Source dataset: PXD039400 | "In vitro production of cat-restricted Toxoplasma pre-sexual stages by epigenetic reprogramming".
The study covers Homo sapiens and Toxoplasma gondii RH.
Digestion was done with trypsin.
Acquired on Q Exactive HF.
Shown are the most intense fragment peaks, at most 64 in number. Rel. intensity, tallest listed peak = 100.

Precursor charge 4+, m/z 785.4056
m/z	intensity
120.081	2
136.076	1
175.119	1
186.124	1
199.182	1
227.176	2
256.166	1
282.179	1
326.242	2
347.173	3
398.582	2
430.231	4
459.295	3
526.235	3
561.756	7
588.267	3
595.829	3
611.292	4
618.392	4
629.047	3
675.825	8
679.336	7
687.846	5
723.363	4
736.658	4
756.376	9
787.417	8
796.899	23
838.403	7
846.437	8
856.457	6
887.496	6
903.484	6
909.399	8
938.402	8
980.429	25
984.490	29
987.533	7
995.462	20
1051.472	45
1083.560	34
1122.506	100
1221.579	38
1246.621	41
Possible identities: {"ILDEHADDAAAVLLVFAQYVEVC[+57.0215]HALQK": 0.99}
Modifications: carbamidomethylation on C23
Chemical formula: C141H220N36O43S
Error: +2.5 ppm
Matched intensity: 80%
Bond coverage: 16 of 27
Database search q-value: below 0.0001
Organism: Toxoplasma gondii
Measured neutral mass: 3137.593 Da
Annotated peaks:
120.081 → imm F
136.076 → imm Y
199.182 → a2
227.176 → b2
326.242 → int. VLL
347.173 → int. FAQ
459.295 → y4
526.235 → b10++
561.756 → b11++
611.292 → b12++
679.336 → b6
687.846 → y11++
723.363 → y12++
756.376 → y6
796.899 → y13++
846.437 → y14++
909.399 → b8
980.429 → b9
984.490 → y8
1051.472 → b10
1083.560 → y9
1122.506 → b11
1221.579 → b12
1246.621 → y10